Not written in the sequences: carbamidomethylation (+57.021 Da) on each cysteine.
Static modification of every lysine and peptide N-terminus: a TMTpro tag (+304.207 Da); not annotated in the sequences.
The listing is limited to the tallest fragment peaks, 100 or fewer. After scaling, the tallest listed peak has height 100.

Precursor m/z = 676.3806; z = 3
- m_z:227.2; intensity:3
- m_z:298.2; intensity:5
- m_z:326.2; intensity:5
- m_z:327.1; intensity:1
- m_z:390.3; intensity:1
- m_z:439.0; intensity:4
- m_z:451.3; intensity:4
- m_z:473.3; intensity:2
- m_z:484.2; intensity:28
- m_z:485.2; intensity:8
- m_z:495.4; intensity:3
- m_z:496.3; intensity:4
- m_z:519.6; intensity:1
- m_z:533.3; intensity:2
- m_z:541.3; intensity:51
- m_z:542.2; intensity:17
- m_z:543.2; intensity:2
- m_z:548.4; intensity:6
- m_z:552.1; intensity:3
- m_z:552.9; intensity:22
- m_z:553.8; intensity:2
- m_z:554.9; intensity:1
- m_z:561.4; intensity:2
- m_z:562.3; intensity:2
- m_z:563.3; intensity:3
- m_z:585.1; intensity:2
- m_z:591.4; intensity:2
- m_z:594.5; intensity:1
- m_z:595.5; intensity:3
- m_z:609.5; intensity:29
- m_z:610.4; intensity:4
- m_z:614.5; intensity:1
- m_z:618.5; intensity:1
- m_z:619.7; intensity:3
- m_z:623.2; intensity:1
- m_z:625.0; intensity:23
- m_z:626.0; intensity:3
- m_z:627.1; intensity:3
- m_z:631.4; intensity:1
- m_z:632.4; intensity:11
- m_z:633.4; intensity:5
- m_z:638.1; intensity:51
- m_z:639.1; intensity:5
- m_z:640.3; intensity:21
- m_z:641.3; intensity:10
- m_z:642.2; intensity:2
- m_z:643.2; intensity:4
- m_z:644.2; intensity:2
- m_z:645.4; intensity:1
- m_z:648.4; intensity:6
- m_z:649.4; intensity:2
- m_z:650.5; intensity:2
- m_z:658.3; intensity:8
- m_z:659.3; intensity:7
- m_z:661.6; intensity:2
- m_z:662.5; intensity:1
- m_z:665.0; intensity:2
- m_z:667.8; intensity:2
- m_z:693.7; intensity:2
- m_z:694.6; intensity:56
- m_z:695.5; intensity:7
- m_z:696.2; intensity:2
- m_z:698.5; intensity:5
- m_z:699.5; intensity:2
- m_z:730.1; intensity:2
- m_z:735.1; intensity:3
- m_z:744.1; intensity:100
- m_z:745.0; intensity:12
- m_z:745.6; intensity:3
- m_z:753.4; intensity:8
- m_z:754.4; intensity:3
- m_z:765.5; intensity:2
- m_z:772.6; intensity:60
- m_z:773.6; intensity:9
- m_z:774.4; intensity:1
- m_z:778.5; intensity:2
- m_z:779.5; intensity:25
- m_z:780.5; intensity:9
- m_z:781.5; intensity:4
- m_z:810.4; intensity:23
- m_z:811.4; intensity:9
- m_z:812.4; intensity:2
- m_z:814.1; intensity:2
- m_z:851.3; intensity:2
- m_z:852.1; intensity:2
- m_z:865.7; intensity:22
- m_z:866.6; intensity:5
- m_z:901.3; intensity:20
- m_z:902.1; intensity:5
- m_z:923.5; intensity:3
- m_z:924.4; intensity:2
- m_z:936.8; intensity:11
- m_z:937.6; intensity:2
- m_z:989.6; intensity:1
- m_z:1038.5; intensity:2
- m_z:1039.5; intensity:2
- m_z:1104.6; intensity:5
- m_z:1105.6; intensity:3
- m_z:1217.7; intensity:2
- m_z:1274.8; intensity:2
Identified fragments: 227.2 is y2; 298.2 is y3; 484.2 is y4; 541.3 is y5; 640.3 is y6; 753.4 is y7; 810.4 is y8; 923.5 is y9; 1038.5 is y10; 625.0 is y12^2; 698.5 is y13^2; 632.4 is b3; 779.5 is b4; 1104.6 is b7; 552.9 is b7^2; 1217.7 is b8; 609.5 is b8^2; 1274.8 is b9; 638.1 is b9^2; 694.6 is b10^2; 744.1 is b11^2; 772.6 is b12^2; 865.7 is b13^2; 901.3 is b14^2; 936.8 is b15^2; 735.1 is b11-18^2; 485.2 is y4 isotope; 542.2 is y5 isotope; 633.4 is b3 isotope; 641.3 is y6 isotope; 754.4 is y7 isotope; 780.5 is b4 isotope; 811.4 is y8 isotope; 924.4 is y9 isotope; 1105.6 is b7 isotope
Top hit: EVVFPLDIGIVGWAAH
Chance of being right: 99%
Chemical formula: C91[13C]7H148N20[15N]2O24 | Error: -0.6 ppm | Share of listed intensity explained: 78% | Bonds covered: 12 of 15 | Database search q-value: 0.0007 | Protein's organism: Homo sapiens | Observed mass: 2026.120 Da | Order taken from the database: E1-V3, P5-L6

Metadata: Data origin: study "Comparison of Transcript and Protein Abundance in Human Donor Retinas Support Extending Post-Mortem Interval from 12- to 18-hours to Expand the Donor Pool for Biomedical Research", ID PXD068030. Source species: Homo sapiens. Sample details: material: retina (macular punch inferior to fovea); mixed in multiplex: post-mortem interval 12 h and 18 h, 7 donors; fraction: high pH fraction 31% acetonitrile. The peptides come from proteins digested with trypsin. The spectra come from Orbitrap Eclipse, and fragmentation was by CID. Fragment masses are of low resolution, good to about 0.5 m/z.